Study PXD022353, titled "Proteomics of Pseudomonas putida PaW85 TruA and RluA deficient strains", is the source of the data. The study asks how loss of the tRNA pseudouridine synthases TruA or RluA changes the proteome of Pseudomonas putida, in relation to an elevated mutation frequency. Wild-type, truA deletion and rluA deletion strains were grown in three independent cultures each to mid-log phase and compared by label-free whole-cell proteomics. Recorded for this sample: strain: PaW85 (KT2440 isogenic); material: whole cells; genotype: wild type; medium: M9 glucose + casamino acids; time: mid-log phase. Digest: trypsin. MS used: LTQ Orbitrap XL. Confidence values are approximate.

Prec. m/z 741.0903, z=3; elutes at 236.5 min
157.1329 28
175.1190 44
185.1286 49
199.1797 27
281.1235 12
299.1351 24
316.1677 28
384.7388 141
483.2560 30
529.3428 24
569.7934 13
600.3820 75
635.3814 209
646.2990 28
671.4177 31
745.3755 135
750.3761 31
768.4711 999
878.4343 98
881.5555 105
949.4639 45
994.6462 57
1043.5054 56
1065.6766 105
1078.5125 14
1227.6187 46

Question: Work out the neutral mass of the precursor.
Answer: In daltons, 2220.249, from (m/z − 1.00728) × 3.

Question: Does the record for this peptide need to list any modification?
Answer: No modifications to list.

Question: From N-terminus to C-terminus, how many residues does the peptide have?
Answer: It contains 22 residues.

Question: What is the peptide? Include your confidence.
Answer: ALMAQMVPNSIAILPAAAVAIR
Confidence in the match: 99%

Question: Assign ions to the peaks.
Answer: a2 157.1329; y1 175.1190; b2 185.1286; int. PNS-H2O 281.1235; int. PNS 299.1351; b3 316.1677; y8^2+ 384.7388; int. PNSIA 483.2560; y5 529.3428; y6 600.3820; b6 646.2990; y7 671.4177; b7 745.3755; y8 768.4711; y9 881.5555; y10 994.6462; b10 1043.5054; y11 1065.6766; b12 1227.6187

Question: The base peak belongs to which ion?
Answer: m/z 768.4711 is labelled y8, which refers to the last 8 residues (PAAAVAIR), charge 1+.

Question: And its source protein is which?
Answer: Xaa-Pro aminopeptidase (pepP, Q88CI1), residues 15 to 36.

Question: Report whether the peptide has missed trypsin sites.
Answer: Zero.